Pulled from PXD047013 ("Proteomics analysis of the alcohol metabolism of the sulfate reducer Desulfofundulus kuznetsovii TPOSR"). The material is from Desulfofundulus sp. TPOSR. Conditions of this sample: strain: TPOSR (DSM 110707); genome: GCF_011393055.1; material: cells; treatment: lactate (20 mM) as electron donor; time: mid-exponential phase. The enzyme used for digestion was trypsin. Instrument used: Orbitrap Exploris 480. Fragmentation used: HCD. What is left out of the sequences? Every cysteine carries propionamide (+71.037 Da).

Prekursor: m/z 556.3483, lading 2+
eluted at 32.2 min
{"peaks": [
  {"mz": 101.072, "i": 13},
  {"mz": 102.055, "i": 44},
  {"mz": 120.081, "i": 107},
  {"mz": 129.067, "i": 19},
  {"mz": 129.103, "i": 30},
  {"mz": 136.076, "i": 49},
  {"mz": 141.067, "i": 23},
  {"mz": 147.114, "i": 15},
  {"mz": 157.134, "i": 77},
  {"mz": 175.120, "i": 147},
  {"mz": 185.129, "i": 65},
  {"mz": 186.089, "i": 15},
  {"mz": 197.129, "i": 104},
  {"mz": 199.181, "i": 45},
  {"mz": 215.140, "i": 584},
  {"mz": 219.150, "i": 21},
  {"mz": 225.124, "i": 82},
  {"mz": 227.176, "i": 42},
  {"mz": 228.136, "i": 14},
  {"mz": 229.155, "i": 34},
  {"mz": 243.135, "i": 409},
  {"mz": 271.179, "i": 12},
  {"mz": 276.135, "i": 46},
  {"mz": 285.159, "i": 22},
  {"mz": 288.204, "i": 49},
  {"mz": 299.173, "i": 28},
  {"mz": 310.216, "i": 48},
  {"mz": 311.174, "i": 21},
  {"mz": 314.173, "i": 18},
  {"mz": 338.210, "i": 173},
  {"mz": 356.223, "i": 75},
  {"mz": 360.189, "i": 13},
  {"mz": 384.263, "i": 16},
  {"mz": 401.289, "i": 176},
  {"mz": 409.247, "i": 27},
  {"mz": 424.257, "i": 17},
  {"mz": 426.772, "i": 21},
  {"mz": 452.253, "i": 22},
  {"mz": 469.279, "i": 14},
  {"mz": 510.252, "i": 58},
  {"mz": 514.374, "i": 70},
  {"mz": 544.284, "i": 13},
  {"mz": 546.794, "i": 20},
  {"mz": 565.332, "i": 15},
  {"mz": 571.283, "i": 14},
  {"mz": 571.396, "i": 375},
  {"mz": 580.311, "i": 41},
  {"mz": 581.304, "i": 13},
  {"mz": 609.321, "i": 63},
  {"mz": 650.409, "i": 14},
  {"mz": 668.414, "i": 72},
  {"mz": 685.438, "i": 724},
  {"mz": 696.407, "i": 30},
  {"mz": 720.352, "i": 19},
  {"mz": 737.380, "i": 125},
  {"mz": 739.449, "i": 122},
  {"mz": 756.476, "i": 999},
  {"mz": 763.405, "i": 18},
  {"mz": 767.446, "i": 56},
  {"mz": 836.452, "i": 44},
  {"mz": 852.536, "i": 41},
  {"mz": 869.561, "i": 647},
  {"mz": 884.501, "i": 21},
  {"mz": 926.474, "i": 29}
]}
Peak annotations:
* 175.120 = y1 +R
* 288.204 = y2 +I
* 401.289 = y3 +L
* 514.374 = y4 +I
* 571.396 = y5 +G
* 685.438 = y6 +N
* 756.476 = y7 +A
* 869.561 = y8 +L
* 243.135 = b2 +EL
* 356.223 = b3 +L
* 271.179 = y2-NH3
* 384.263 = y3-NH3
* 668.414 = y6-NH3
* 739.449 = y7-NH3
* 852.536 = y8-NH3
* 426.772 = y8-NH3 2+
* 225.124 = b2-H2O
* 338.210 = b3-H2O
* 409.247 = b4-H2O
* 580.311 = b6-H2O
* 102.055 = a1
* 215.140 = a2
* 157.134 = int. LA-CO
* 185.129 = int. LA
* 186.089 = int. AN
* 199.181 = int. LL-CO
* 227.176 = int. LL
* 285.159 = int. NGI
* 299.173 = int. LAN
ID: ELLANGILIR
Conf.: 0.99
Chemical formula: C50H90N14O14
Precursor error: +5.4 ppm
Explained intensity: 81%
Observed mass: 1110.682 Da
Stretches of unproven order: E1-L2